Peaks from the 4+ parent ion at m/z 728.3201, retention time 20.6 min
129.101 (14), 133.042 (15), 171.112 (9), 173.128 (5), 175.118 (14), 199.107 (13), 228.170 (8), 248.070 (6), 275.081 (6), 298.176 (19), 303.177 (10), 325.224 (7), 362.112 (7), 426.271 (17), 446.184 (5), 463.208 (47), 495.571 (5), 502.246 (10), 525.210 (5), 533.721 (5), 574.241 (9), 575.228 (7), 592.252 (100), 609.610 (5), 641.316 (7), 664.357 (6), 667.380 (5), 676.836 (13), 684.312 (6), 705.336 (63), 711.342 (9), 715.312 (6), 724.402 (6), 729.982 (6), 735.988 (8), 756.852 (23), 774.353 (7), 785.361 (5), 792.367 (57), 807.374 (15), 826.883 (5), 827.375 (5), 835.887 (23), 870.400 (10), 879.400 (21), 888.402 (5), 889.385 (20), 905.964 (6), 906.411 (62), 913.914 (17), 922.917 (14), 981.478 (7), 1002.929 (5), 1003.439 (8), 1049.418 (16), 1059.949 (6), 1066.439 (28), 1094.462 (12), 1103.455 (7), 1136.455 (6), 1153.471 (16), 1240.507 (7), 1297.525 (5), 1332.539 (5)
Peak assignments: 175.12: y1 +R; 303.18: y2 +Q; 463.21: y3 +C[Carbamidomethyl]; 592.25: y4 +E; 705.34: y5 +L; 792.37: y6 +S; 906.41: y7 +N; 1066.44: y8 +C[Carbamidomethyl]; 533.72: y8^2; 1153.47: y9 +S; 1240.51: y10 +S; 1297.53: y11 +G; 199.11: b2 +TP; 298.18: b3 +V; 426.27: b4 +K; 667.38: b7 +PSG; 724.40: b8 +G; 981.48: b10 +PC[Carbamidomethyl]; 641.32: b13^2 +KGD; 676.84: b14^2 +A; 756.85: b15^2 +C[Carbamidomethyl]; 807.37: b16^2 +T; 835.89: b17^2 +G; 879.40: b18^2 +S; 922.92: b19^2 +S; 1002.93: b20^2 +C[Carbamidomethyl]; 1059.95: b21^2 +N; 735.99: b22^3 +S; 446.18: y3-NH3; 574.24: y4-H2O; 575.23: y4-NH3; 774.35: y6-H2O; 888.40: y7-H2O; 889.39: y7-NH3; 1049.42: y8-NH3; 525.21: y8-NH3^2; 1136.46: y9-NH3; 826.88: b17-H2O^2; 827.38: b17-NH3^2; 870.40: b18-H2O^2; 913.91: b19-H2O^2; 1094.46: b22-H2O^2; 171.11: a2; 228.17: internal VK; 248.07: internal SC[Carbamidomethyl]; 275.08: internal C[Carbamidomethyl]N; 325.22: internal PVK; 362.11: internal SC[Carbamidomethyl]N; 133.04: Imm-C(cam)
Plausible peptides: {"TPVKPSGGPC[Carbamidomethyl]KGDAC[Carbamidomethyl]TGSSC[Carbamidomethyl]NSLEC[Carbamidomethyl]QR": 0.99}
PTMs: carbamidomethylation on C10, carbamidomethylation on C15, carbamidomethylation on C20 and carbamidomethylation on C25
Calculated mass: 2909.2524 Da
Mass error: -0.4 ppm
Intensity explained: 89%
Cleavages seen: 20 of 26
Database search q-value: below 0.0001
Protein: Rhoptry metalloprotease toxolysin TLN1 (TLN1, S8G9G0)
Species: Toxoplasma gondii
Measured neutral mass: 2909.251 Da

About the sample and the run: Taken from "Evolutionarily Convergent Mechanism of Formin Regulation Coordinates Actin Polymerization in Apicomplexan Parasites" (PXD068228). Sample: Toxoplasma gondii ME49. Sample details: strain: ME49; extract: in-gel tryptic digest. Cleaved with trypsin. The instrument was Orbitrap Eclipse.